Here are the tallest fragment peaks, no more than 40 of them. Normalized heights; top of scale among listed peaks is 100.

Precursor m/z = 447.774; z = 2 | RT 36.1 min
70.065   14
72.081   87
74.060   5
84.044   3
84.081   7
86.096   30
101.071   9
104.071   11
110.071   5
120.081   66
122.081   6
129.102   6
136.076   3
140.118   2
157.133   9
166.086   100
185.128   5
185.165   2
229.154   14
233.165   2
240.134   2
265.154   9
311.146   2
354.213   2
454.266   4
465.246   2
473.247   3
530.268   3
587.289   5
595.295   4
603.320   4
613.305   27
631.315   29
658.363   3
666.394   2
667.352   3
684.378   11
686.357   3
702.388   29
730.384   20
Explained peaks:
229.154  y2
454.266  y5
185.128  b2
666.394  b7
157.133  a2
70.065  Imm-P
84.044  Imm-Q-NH3
84.081  Imm-K-NH3
86.096  Imm-L/I
101.071  Imm-Q
Call: LAQKPGAPL 90%
Bonds covered: 3 of 8
Source protein: DENN domain-containing protein 1C (DENND1C, Q8IV53)
Location: 363-371
Neutral mass: 893.533 Da
Order not shown by the fragments: L1-A2, Q3-K4, P5-A7, P8-L9

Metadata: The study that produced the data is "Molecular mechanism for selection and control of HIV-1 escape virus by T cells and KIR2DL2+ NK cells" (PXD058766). Organisms in this study: Homo sapiens and Human immunodeficiency virus 1. Experimental condition: strain: CD4.221-C*12:02; material: B lymphoblastoid cells; treatment: HIV-1 NL4-3 PolV472A infection; genotype: virus Pol V472A mutant; time: 3 days post infection; extract: HLA class I peptides (W6/32 immunoprecipitation); fraction: odd fraction pool. No protease was added before measurement. The instrument was Q Exactive HF.